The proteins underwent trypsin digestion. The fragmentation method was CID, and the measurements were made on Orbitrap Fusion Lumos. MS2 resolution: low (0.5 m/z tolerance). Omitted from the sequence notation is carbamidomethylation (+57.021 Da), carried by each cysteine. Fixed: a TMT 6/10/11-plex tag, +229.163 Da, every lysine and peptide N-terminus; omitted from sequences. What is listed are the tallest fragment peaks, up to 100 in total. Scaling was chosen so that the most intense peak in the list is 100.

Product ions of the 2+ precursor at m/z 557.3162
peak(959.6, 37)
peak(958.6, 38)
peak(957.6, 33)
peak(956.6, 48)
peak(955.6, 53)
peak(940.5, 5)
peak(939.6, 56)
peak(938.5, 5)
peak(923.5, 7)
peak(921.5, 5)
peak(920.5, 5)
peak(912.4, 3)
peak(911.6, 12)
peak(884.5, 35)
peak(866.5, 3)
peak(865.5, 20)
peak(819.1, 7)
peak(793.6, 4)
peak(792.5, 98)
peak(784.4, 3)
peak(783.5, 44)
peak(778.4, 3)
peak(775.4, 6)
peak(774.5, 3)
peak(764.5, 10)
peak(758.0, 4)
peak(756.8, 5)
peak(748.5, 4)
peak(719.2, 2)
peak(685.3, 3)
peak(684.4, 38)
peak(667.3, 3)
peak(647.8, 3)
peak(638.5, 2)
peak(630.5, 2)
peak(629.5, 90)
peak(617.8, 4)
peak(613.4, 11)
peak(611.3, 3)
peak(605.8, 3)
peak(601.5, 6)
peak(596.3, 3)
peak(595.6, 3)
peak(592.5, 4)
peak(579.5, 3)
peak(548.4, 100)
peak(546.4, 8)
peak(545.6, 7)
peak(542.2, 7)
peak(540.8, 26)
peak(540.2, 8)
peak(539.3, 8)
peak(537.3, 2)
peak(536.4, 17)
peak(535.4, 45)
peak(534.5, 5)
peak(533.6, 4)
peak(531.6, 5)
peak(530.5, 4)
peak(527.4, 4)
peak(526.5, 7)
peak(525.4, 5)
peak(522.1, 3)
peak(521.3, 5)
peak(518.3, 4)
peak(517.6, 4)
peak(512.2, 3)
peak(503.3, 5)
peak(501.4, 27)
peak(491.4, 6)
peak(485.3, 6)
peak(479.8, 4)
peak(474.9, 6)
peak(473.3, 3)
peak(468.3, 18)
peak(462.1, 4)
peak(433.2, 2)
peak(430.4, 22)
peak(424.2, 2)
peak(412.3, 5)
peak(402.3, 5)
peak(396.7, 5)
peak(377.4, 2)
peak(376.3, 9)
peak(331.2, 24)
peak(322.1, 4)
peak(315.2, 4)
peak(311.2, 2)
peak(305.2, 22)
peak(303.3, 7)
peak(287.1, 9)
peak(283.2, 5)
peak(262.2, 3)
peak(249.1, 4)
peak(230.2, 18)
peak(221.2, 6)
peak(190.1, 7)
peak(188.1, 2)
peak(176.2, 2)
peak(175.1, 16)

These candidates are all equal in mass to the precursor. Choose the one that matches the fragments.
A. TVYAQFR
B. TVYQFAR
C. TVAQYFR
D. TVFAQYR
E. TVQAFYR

TVAQYFR, option C. Counting the matched b and y ions gives 9 for A, 7 for B, 12 for C, 7 for D and 8 for E.

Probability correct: 99%
Identified fragments: 175.1 [y1+] | 485.3 [y3+] | 613.4 [y4+] | 684.4 [y5+] | 783.5 [y6+] | 331.2 [b1+] | 430.4 [b2+] | 501.4 [b3+] | 629.5 [b4+] | 792.5 [b5+] | 939.6 [b6+] | 305.2 [y2-NH3+] | 468.3 [y3-NH3+] | 412.3 [b2-H2O+] | 774.5 [b5-H2O+] | 303.3 [a1+] | 402.3 [a2+] | 473.3 [a3+] | 764.5 [a5+] | 911.6 [a6+] | 548.4 [p-H2O++] | 630.5 [b4+ 13C] | 685.3 [y5+ 13C] | 784.4 [y6+ 13C] | 793.6 [b5+ 13C] | 940.5 [b6+ 13C]